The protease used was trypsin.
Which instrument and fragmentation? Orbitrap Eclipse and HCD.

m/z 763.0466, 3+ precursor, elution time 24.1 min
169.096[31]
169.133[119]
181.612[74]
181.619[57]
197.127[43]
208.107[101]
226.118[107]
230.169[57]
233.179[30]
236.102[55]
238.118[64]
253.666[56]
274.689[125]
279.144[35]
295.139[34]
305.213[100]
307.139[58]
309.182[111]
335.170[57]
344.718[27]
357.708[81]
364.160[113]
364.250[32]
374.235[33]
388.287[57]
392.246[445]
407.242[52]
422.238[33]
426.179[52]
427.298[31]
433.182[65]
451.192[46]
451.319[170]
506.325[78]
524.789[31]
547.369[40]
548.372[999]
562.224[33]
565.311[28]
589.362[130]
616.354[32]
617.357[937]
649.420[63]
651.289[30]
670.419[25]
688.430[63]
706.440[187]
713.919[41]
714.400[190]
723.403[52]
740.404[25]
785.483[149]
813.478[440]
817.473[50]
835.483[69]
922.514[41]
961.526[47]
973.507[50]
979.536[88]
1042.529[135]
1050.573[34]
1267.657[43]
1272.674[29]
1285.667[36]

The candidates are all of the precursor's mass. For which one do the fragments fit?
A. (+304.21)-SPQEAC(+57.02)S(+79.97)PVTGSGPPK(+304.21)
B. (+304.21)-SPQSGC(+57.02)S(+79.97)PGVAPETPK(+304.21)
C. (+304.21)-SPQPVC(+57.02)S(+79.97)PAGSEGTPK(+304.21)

C. b and y ion matches: 5 for A, 6 for B and 13 for C.

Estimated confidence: high, 99%
Annotation:
548.372 → y2
617.357 → b3
392.246 → b1
813.478 → b5
706.440 → y4
451.319 → y1
785.483 → a5
1042.529 → b7-H3PO4
589.362 → a3
274.689 → y2(2+)
169.133 → int(PV-CO)
226.118 → int(PQ)
305.213 → tag ion
979.536 → y7
835.483 → y5
688.430 → y4-H2O
649.420 → y3
973.507 → b6
817.473 → y5-H2O
961.526 → y7-H2O
197.127 → int(PV)
922.514 → y6
1050.573 → y8
422.238 → int(PQPV)
364.250 → a1
169.096 → int(PA)
565.311 → y9-H2O(2+)
344.718 → y4-H2O(2+)